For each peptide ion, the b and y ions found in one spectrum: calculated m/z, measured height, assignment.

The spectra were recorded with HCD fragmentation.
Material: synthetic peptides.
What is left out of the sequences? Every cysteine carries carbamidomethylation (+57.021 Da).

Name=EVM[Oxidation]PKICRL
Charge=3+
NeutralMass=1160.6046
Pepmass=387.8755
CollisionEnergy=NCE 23
"Ion m/z","RA","ion"
"132.102","3","y1"
"345.210","8","y5^2"
"393.736","100","y6^2"
"448.234","7","y3"
"467.254","41","y7^2"
"516.788","4","y8^2"
"561.318","16","y4"
"689.413","5","y5"
"786.465","1","y6"
END

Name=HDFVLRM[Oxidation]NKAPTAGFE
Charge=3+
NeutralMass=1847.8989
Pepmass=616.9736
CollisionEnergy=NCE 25
"Ion m/z","RA","ion"
"148.060","100","y1"
"253.093","59","b2"
"295.129","49","y2"
"352.150","10","y3"
"384.711","3","b6^2"
"400.162","7","b3"
"423.187","8","y4"
"499.230","7","b4"
"515.250","7","b8^2"
"579.298","15","b9^2"
"612.314","18","b5"
"614.816","33","b10^2"
"619.303","2","y11^2"
"621.288","23","y6"
"663.343","3","b11^2"
"675.845","3","y12^2"
"692.325","7","y7"
"713.867","11","b12^2"
"725.380","8","y13^2"
"749.385","23","b13^2"
"768.415","3","b6"
"777.896","36","b14^2"
"798.914","33","y14^2"
"820.420","5","y8"
"851.430","26","b15^2"
"856.427","36","y15^2"
END

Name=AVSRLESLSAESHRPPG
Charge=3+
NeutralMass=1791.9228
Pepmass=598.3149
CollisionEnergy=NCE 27
"Ion m/z","RA","ion"
"171.113","13","b2"
"173.092","61","y2"
"270.145","100","y3"
"282.156","26","y5^2"
"325.672","70","y6^2"
"390.193","22","y7^2"
"425.712","30","y8^2"
"426.246","35","y4"
"469.228","43","y9^2"
"525.770","13","y10^2"
"563.305","57","y5"
"572.304","22","b11^2"
"650.337","100","y6"
"656.373","13","b6"
"743.405","43","b7"
"762.400","78","b14^2"
"779.379","70","y7"
"811.916","35","y15^2"
"850.417","22","y8"
"856.489","39","b8"
"937.449","30","y9"
"943.521","35","b9"
"1014.558","22","b10"
"1143.600","26","b11"
END

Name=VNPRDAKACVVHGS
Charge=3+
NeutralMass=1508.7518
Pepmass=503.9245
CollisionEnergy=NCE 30
"Ion m/z","RA","ion"
"106.050","12","y1"
"163.071","16","y2"
"214.119","35","b2"
"300.130","44","y3"
"329.652","6","y6^2"
"365.171","4","y7^2"
"391.219","2","b7^2"
"399.199","12","y4"
"426.738","20","b8^2"
"429.219","7","y8^2"
"464.737","44","y9^2"
"467.272","3","b4"
"506.753","7","b9^2"
"556.287","12","b10^2"
"582.299","68","b5"
"605.822","27","b11^2"
"648.828","100","y12^2"
"653.337","10","b6"
"658.298","23","y6"
"674.351","34","b12^2"
"705.849","35","y13^2"
"729.335","32","y7"
"781.432","12","b7"
"852.469","3","b8"
"1111.568","3","b10"
END

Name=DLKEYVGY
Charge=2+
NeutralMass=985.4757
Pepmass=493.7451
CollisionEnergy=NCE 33
"Ion m/z","RA","ion"
"182.081","100","y1"
"229.118","5","b2"
"239.103","69","y2"
"357.213","8","b3"
"486.256","15","b4"
"649.319","25","b5"
"748.388","10","b6"
"758.372","21","y6"
"805.409","7","b7"
END

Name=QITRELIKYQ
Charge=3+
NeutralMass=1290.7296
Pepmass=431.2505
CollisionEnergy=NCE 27
"Ion m/z","RA","ion"
"147.076","36","y1"
"310.140","59","y2"
"438.235","41","y3"
"475.277","27","y7^2"
"525.801","100","y8^2"
"551.319","73","y4"
"573.338","14","b9^2"
"582.343","27","y9^2"
"664.403","9","y5"
END

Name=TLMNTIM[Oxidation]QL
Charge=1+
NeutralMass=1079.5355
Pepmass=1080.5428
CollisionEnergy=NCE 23
"Ion m/z","RA","ion"
"407.196","100","y3"
"520.280","28","y4"
"561.270","23","b5"
"674.354","38","b6"
"735.371","30","y6"
"821.390","29","b7"
"866.411","41","y7"
"949.448","50","b8"
END

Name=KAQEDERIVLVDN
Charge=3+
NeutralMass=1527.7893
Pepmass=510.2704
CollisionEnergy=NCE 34
"Ion m/z","RA","ion"
"133.061","94","y1"
"200.139","6","b2"
"248.088","40","y2"
"328.198","6","b3"
"347.156","2","y3"
"429.209","25","b7^2"
"457.241","2","b4"
"485.751","33","b8^2"
"535.285","100","b9^2"
"572.267","10","b5"
"591.828","99","b10^2"
"641.362","17","b11^2"
"698.875","32","b12^2"
"857.411","2","b7"
"970.495","3","b8"
"1069.564","11","b9"
"1182.648","6","b10"
END

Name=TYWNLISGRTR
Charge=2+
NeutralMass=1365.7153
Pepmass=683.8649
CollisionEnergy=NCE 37
"Ion m/z","RA","ion"
"175.119","54","y1"
"265.118","69","b2"
"276.167","25","y2"
"288.664","6","y5^2"
"345.206","8","y6^2"
"401.748","17","y7^2"
"432.268","6","y3"
"451.198","26","b3"
"458.770","23","y8^2"
"489.289","18","y4"
"551.809","100","y9^2"
"565.241","30","b4"
"576.321","58","y5"
"633.341","43","y10^2"
"678.325","19","b5"
"689.405","54","y6"
"802.489","30","y7"
"916.532","48","y8"
"1091.563","7","b9"
"1102.612","23","y9"
"1192.611","5","b10"
END

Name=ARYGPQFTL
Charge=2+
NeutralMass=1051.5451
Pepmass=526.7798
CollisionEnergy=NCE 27
"Ion m/z","RA","ion"
"132.102","20","y1"
"228.146","8","b2"
"233.150","60","y2"
"273.145","2","b5^2"
"337.174","21","b6^2"
"380.218","7","y3"
"391.209","3","b3"
"410.709","22","b7^2"
"448.230","12","b4"
"461.233","40","b8^2"
"545.283","3","b5"
"605.329","3","y5"
"673.342","100","b6"
"820.410","92","b7"
"825.414","2","y7"
"921.458","28","b8"
END